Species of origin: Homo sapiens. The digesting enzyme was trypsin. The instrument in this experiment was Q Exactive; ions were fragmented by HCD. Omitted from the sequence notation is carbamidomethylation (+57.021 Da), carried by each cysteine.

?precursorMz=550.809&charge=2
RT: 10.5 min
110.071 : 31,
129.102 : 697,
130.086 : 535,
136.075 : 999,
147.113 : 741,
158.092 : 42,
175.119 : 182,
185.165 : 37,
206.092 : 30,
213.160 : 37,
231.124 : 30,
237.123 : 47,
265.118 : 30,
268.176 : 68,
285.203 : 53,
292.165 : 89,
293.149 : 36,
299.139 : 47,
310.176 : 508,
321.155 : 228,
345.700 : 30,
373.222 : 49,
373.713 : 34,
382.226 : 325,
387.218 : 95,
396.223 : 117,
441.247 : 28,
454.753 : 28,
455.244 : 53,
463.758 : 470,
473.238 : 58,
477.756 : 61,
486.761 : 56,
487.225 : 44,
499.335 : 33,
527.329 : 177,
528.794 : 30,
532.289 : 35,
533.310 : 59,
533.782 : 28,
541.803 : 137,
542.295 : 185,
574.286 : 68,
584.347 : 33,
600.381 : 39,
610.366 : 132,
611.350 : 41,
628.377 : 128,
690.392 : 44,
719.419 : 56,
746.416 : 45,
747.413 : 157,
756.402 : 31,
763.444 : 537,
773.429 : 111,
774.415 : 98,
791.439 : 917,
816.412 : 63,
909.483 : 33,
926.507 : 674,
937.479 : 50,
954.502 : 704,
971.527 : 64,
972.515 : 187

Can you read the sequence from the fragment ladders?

With a charge of 2+, the precursor at m/z 550.809 amounts to 1099.603 Da as a neutral molecule.

The y ions, taken from the C-terminus, build up from water plus a proton (19.018):
y1 147.113: +128.095 = K
y2 310.176: +163.063 = Y
y3 473.238: +163.062 = Y
y4 574.286: +101.048 = T
y6 816.412: +242.126 = a gap that could be E + L/I, or K + N
y7 972.515: +156.103 = R
Difference between MH+ and the last y ion: 128.10 = K

b ladder, read from the N-terminal end, beginning with a proton (1.007):
b2 285.203: +284.196 = a gap that could be K + R
b4 527.329: +242.126 = a gap that could be E + L/I, or K + N
b5 628.377: +101.048 = T
b6 791.439: +163.062 = Y
b7 954.502: +163.063 = Y
MH+ - H2O - last b ion: 128.10 = K

Sequence with mass gaps: KR{242.126}TYYK.

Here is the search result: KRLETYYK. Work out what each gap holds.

The gap of 242.126 is LE, calculated 242.127.
The peptide's calculated mass is 1099.603 Da.

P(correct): 0.99
Matched peaks: y1-H2O at 129.10, y1-NH3 at 130.09, imm Y at 136.08, y1 at 147.11, int TY-CO at 237.12, int TY at 265.12, b2-NH3 at 268.18, b2 at 285.20, y2-H2O at 292.17, y2-NH3 at 293.15, y2 at 310.18, b6-H2O^2+ at 387.22, b6^2+ at 396.22, y3 at 473.24, b7^2+ at 477.76, y7^2+ at 486.76, a4 at 499.34, b4 at 527.33, parent-H2O^2+ at 541.80, parent-NH3^2+ at 542.30, y4 at 574.29, a5 at 600.38, b5-H2O at 610.37, b5-NH3 at 611.35, b5 at 628.38, a6 at 763.44, b6-H2O at 773.43, b6-NH3 at 774.42, b6 at 791.44, y6 at 816.41, a7 at 926.51, b7-NH3 at 937.48, b7 at 954.50, y7 at 972.52